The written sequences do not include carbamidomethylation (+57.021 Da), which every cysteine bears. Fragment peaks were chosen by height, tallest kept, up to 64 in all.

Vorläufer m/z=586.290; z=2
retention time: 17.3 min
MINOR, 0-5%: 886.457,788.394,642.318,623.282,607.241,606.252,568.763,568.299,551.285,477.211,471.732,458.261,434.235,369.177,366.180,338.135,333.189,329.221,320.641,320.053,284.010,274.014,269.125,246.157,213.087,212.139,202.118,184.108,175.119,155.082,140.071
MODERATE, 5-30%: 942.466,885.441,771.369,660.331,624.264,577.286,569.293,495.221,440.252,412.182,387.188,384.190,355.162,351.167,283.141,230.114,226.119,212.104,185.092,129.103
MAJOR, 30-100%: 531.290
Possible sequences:
1) QTGPQEPTSAR | near certain
Chemical formula: C47H78N16O19
From protein: Alpha-taxilin (TXLNA, P40222)
Precursor neutral mass: 1170.565 Da
Order taken from the database: Q1-T2
Peak identities: 175.119 -> y1 | 246.157 -> y2 | 333.189 -> y3 | 434.235 -> y4 | 531.290 -> y5 | 660.331 -> y6 | 788.394 -> y7 | 885.441 -> y8 | 942.466 -> y9 | 471.732 -> y9²⁺ | 230.114 -> b2 | 384.190 -> b4 | 642.318 -> y6-H2O | 771.369 -> y7-NH3 | 212.104 -> b2-H2O | 213.087 -> b2-NH3 | 269.125 -> b3-H2O | 366.180 -> b4-H2O | 495.221 -> b5-NH3 | 623.282 -> b6-H2O | 624.264 -> b6-NH3 | 202.118 -> a2 | 577.286 -> parent-H2O²⁺ | 155.082 -> int. GP | 226.119 -> int. PQ | 283.141 -> int. GPQ | 355.162 -> int. PQE | 412.182 -> int. GPQE

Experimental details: The sample was taken from Homo sapiens. These are HCD spectra.